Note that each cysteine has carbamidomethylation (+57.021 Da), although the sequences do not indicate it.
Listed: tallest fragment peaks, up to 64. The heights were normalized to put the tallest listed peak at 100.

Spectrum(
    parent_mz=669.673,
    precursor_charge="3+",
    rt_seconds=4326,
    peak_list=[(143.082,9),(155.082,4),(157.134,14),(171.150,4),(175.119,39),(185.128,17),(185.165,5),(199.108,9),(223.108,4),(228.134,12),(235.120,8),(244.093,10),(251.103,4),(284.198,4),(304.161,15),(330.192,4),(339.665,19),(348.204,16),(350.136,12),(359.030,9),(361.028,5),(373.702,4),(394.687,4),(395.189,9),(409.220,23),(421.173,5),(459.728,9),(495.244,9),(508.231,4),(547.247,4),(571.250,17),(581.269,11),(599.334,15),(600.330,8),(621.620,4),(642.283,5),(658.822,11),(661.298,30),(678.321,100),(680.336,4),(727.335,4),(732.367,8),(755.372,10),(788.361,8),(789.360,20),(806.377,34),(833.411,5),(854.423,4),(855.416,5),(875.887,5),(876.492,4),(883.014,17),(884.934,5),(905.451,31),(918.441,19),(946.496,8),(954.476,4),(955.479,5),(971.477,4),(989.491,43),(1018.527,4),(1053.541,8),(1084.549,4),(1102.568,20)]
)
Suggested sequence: HPIPPGFGDALVQPGDYAR (99%)
Modifications: none | Elemental formula: C92H135N25O26 | Matched intensity: 73% | Bond coverage: 12 of 18 | Protein match: Acetyl-coenzyme A synthetase (acsA, A1BAR9) | Order not shown by the fragments: H1-P2, P4-G6, G8-D9, G15-D16, Y17-A18
Interpreted peaks: y1+ 175.119, y3+ 409.220, y5+ 581.269, y6+ 678.321, y6++ 339.665, y7+ 806.377, y8+ 905.451, y9+ 1018.527, b2+ 235.120, b3+ 348.204, b6+ 599.334, b7++ 373.702, b9+ 918.441, b9++ 459.728, b10+ 989.491, b10++ 495.244, b11+ 1102.568, y6-NH3+ 661.298, y7-H2O+ 788.361, y7-NH3+ 789.360, y7-H2O++ 394.687, b3-H2O+ 330.192, b10-H2O+ 971.477, b11-H2O+ 1084.549, int(PG) 155.082, int(AL-CO) 157.134, int(AL) 185.128, int(VQ) 228.134, int(GDA) 244.093, int(ALV) 284.198, int(DYA) 350.136, int(PPGFGD) 571.250

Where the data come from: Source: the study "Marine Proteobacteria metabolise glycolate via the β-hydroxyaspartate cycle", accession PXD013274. The sample derives from Paracoccus denitrificans PD1222. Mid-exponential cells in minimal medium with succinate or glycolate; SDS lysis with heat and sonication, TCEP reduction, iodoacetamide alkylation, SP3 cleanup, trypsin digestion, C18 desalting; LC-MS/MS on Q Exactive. Experimental condition: strain: PD1222; material: cells; time: mid-exponential phase; extract: SDS lysate, tryptic peptides (SP3). Cleaved with trypsin. The measurements were made on Q Exactive.